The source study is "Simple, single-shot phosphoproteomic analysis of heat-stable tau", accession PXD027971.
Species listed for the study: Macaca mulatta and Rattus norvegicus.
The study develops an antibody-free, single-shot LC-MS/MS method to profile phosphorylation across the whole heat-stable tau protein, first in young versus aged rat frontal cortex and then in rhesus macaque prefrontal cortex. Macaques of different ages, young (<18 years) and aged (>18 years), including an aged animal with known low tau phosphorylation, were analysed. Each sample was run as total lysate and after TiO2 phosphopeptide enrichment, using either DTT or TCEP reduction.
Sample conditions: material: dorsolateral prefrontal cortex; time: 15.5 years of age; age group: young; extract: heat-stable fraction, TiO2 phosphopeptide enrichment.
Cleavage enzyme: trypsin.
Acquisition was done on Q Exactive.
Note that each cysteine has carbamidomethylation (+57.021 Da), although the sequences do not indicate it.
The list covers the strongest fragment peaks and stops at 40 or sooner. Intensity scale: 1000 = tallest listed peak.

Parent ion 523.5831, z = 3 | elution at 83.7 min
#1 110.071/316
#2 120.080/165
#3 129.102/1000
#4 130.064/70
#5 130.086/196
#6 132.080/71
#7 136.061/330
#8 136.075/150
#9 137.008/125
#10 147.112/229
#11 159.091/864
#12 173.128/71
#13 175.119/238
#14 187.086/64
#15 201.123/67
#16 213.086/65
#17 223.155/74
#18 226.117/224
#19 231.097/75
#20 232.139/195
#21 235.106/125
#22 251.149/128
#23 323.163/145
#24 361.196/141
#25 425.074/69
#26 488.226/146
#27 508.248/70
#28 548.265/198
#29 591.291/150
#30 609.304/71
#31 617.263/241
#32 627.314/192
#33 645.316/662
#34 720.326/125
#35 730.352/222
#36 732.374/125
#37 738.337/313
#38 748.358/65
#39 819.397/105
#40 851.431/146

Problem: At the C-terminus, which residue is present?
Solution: Lysine, written K.

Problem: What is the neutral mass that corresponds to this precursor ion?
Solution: 1567.727 Da, obtained as 3 × (m/z − 1.00728).

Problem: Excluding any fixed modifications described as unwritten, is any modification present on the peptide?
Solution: Modifications to report: none.

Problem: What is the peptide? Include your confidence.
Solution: HIQETEWPSQEGK
Confidence in the match: almost certain

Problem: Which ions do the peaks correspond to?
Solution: y1 147.112, y5 548.265, y6 645.316, y6^2+ 323.163, b2 251.149, b4 508.248, b6 738.337, y1-H2O 129.102, y1-NH3 130.086, b3-H2O 361.196, b5-H2O 591.291, b6-H2O 720.326, a2 223.155, internal ET-H2O 213.086, internal ET 231.097, imm. H 110.071, imm. W 159.091

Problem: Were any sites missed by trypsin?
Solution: Zero.

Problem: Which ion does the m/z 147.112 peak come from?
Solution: m/z: 147.112 | Ion: y1 | Description: the last residue (K), charge 1+